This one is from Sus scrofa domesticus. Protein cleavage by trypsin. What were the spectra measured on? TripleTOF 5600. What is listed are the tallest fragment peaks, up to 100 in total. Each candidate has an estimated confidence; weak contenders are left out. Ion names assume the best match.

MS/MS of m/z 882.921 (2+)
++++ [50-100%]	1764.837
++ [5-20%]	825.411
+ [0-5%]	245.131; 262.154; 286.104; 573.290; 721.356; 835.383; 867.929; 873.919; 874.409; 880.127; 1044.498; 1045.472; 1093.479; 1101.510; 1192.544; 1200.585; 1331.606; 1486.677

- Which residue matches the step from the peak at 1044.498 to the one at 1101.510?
  gap=57.012; residue=glycine (G); residue mass=57.021

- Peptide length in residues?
  Residues: 16.

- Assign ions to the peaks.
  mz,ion
1764.84,precursor
825.41,y15(2+)
721.36,y7
262.15,y2
874.41,precursor-17(2+)
1192.54,y11
873.92,precursor-18(2+)
1093.48,y10
835.38,y8
286.10,b3-18
1200.59,b11
1044.50,b9
1331.61,y12-17
1101.51,b10
573.29,b5
1486.68,b14-17

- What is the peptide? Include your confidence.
  DSTIRVEENGVSSESR
Estimated confidence: almost certain, 99%

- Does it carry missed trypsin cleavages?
  Cleavage was missed after R5, for a total of 1.

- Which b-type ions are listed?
  b5, b9, b10 and b11.